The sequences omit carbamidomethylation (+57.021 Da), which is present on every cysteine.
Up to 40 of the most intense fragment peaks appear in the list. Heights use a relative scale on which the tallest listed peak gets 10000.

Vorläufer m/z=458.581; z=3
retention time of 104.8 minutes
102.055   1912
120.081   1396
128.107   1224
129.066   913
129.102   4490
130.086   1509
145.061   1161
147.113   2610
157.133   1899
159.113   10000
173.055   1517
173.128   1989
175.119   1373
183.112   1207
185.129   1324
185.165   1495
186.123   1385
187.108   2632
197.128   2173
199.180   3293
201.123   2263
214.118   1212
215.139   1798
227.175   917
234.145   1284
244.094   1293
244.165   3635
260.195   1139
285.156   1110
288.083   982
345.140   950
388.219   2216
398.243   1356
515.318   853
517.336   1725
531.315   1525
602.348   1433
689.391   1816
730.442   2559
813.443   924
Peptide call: VTGGEVGATSSLAPK [90%]
Formula: C58H100N16O22
Bonds covered: 5 of 14
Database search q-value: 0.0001
Matched peaks: y1-H2O 129.102, y2 244.165, y1 147.113, b2 201.123, a2 173.128, imm. E 102.055, y1-NH3 130.086, y6 602.348, int. GGE 244.094, b2-H2O 183.112, int. TGGE 345.140, y9-H2O 813.443, y5 515.318

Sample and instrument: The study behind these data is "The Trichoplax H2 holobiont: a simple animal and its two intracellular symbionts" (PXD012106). The sample comes from Trichoplax sp. H2. Sample details: material: whole animals. The digesting enzyme was trypsin. Instrument: Q Exactive, HCD.